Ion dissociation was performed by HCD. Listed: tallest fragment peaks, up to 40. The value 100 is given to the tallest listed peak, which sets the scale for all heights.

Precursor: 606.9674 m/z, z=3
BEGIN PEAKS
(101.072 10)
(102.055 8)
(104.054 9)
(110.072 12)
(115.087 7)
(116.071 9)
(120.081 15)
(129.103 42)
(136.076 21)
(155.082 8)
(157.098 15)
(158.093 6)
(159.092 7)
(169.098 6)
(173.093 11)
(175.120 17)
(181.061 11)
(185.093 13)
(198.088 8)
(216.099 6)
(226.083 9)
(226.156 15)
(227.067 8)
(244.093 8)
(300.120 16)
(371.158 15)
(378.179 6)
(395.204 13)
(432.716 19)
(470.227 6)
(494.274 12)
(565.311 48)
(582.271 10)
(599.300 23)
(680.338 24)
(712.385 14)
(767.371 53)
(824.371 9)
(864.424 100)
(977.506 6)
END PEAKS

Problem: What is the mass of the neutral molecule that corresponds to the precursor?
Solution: The neutral mass is 1817.880 Da, from (m/z − 1.00728) × 3.

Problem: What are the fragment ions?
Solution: y1 +R at 175.120, y3 +GY at 395.204, y4 +V at 494.274, y5 +A at 565.311, y6 +D at 680.338, y7 +S at 767.371, y8 +P at 864.424, y8 2+ at 432.716, y9 +L at 977.506, b2 +QD at 244.093, y1-NH3 at 158.093, y3-NH3 at 378.179, b2-H2O at 226.083, b2-NH3 at 227.067, b5-H2O at 582.271, b8-H2O at 824.371, a1 at 101.072, a2 at 216.099, internal VG-CO at 129.103, internal VG at 157.098, internal PS at 185.093, internal PK at 226.156, internal PSD at 300.120, internal PSDA at 371.158, internal PSDAV at 470.227, internal PKMNGA at 599.300, M immonium at 104.054, Y immonium at 136.076

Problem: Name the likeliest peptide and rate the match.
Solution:
#1 QDPKMNGALPSDAVGYR, confident, 99%

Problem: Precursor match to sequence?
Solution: The m/z should be 606.9650 in theory, so the error is +4.0 ppm.

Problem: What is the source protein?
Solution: Sodium-coupled neutral amino acid transporter 5 (SLC38A5, Q8WUX1), residues 4 to 20.